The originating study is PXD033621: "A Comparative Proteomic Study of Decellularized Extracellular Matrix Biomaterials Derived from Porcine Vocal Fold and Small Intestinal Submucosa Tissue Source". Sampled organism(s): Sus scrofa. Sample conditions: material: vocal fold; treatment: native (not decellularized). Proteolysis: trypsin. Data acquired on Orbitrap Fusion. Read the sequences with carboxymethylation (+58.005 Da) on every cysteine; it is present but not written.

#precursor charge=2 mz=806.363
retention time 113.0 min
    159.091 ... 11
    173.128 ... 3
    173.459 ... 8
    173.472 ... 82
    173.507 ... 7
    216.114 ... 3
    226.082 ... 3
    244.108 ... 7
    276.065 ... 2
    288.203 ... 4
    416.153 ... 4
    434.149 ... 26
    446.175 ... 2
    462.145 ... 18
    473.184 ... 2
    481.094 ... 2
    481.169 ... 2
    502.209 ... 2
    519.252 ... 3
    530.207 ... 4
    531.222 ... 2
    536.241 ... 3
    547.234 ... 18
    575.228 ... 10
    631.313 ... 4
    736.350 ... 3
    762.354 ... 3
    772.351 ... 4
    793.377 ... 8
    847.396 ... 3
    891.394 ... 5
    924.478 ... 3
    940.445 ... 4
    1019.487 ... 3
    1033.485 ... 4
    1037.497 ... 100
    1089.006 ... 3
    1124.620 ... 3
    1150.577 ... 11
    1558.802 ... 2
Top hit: GCGWIPFGSLEMEK
Est. probability: 99%
Modified residues: only the fixed ones | Elemental formula: C72H106N16O22S2 | Calculated monoisotopic mass: 1610.7109 Da | Matched intensity: 60% | Observed mass: 1610.711 Da | Order not fixed by the main ion series: G1-G3, S9-L10, E11-K14
Assignments:
W immonium: 159.09
internal-GW-CO: 216.11
internal-GW: 244.11
b3+: 276.07
a4+: 434.15
b4+: 462.15
y9++: 519.25
y4+: 536.24
a5+: 547.23
b5+: 575.23
y5-H2O+: 631.31
y6+: 736.35
y7+: 793.38
y8+: 940.45
y9-H2O+: 1019.49
y9+: 1037.50
y10+: 1150.58